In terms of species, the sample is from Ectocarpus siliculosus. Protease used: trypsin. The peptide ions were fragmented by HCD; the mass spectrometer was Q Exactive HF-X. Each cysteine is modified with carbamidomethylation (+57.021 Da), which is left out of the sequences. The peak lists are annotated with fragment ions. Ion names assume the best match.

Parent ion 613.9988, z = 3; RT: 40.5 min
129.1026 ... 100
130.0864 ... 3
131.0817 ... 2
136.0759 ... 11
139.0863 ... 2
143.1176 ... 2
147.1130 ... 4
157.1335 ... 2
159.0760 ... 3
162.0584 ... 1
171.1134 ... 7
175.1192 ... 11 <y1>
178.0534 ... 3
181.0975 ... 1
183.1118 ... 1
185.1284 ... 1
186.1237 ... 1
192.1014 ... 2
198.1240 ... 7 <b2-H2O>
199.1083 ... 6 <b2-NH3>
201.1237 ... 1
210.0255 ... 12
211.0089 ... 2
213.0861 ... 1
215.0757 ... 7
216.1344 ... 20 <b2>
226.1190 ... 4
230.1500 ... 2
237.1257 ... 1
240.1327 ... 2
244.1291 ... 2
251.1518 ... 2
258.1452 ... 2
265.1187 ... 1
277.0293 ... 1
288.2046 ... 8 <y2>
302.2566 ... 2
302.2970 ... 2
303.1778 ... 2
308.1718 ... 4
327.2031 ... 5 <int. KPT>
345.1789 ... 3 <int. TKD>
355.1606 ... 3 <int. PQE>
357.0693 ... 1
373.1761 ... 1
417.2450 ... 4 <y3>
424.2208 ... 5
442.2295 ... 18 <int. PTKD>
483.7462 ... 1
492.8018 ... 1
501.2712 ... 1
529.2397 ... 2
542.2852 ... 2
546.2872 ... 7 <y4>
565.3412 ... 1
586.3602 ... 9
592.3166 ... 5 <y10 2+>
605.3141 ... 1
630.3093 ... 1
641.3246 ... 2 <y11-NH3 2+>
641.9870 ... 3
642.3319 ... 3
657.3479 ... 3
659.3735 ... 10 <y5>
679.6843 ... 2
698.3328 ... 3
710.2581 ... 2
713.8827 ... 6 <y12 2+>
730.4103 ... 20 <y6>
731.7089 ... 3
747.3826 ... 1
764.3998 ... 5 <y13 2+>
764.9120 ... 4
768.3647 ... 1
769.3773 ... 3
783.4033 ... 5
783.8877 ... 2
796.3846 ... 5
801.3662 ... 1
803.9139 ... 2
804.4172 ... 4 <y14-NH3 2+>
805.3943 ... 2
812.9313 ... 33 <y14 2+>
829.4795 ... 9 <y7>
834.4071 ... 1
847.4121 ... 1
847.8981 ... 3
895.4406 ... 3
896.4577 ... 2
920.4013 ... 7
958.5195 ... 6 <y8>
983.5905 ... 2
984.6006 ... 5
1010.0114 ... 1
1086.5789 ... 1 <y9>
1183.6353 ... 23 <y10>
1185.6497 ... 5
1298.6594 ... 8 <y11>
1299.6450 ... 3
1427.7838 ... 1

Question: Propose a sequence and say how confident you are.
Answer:
1. SKPTKDPQEVALEEIR, 0.99